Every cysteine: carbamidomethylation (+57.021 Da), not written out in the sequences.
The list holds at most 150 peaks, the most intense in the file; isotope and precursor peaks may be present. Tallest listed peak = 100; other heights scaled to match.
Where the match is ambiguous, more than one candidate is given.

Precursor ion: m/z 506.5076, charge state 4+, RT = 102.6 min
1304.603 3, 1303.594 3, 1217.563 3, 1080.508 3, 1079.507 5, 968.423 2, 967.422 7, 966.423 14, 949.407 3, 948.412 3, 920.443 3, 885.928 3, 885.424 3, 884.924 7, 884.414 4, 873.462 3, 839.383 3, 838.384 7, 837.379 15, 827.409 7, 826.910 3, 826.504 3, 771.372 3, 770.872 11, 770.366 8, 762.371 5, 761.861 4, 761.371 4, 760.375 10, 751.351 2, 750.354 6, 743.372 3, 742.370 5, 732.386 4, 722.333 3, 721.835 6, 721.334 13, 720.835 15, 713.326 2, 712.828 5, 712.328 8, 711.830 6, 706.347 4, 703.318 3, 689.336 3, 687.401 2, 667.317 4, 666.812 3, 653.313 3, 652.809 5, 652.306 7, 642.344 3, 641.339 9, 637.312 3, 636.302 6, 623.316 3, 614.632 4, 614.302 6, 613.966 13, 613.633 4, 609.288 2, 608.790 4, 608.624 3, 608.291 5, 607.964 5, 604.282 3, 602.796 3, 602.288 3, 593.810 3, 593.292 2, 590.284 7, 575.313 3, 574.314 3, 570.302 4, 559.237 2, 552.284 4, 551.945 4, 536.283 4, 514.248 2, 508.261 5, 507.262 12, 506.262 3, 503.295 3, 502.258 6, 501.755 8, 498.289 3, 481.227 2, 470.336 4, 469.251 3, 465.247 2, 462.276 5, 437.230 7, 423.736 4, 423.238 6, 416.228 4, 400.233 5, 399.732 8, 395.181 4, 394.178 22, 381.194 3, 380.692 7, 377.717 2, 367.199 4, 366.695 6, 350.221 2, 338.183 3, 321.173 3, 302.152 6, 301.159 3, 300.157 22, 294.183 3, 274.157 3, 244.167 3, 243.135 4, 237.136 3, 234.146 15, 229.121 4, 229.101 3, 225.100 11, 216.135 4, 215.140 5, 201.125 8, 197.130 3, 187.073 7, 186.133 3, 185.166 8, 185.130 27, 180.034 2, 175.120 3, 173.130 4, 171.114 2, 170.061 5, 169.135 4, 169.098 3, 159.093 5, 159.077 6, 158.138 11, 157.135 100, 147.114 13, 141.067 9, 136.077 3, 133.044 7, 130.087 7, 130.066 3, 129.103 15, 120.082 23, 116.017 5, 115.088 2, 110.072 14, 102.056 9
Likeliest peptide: ALADLVHSHIQ[+0.9840]SNELCSK - 99%
Calculated monoisotopic mass: 2021.9840 Da; Protein match: Ferrochelatase, mitochondrial (FECH, P22830); Species: Homo sapiens; Measured neutral mass: 2022.001 Da; Order not shown by the fragments: A1-L2, S8-H9, E14-L15
Peak annotations: 102.056 Imm-E, 110.072 Imm-H, 129.103 y1-H2O, 130.087 y1-NH3, 133.044 Imm-C(cam), 147.114 y1, 157.135 a2, 158.138 a2 iso1, 159.077 int(AD-CO), 185.130 b2, 186.133 b2 iso1, 187.073 int(AD), 201.125 int(DL-CO), 215.140 int(IQ[+0.9840]-CO), 216.135 y2-H2O, 225.100 int(HS), 229.121 int(DL), 234.146 y2, 237.136 int(VH), 243.135 int(IQ[+0.9840]), 300.157 int(LAD), 301.159 int(LAD) iso1, 338.183 int(SHI), 350.221 int(LVH), 394.178 y3, 395.181 y3 iso1, 465.247 int(DLVH), 593.810 b11++, 613.633 y16+++, 636.302 y5, 652.306 y11++, 652.809 y11++ iso1, 653.313 y11++ iso2, 711.830 y12-H2O++, 712.328 y12-NH3++, 712.828 y12-NH3++ iso1, 713.326 y12-NH3++ iso2, 720.835 y12++, 721.334 y12++ iso1, 721.835 y12++ iso2, 722.333 y12++ iso3, 750.354 y6, 751.351 y6 iso1, 761.861 y13-NH3++, 770.366 y13++, 770.872 y13++ iso1, 771.372 y13++ iso2, 826.910 y14++, 837.379 y7, 838.384 y7 iso1, 839.383 y7 iso2, 884.414 y15++, 884.924 y15++ iso1, 885.424 y15++ iso2, 885.928 y15++ iso3, 948.412 y8-H2O, 949.407 y8-NH3, 966.423 y8, 967.422 y8 iso1, 968.423 y8 iso2, 1079.507 y9, 1080.508 y9 iso1, 1303.594 y11, 1304.603 y11 iso1

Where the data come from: organism=Homo sapiens. Sample details: method: Q Exactive, LC-MS/MS. For digestion, trypsin was used. Spectra were acquired by HCD fragmentation.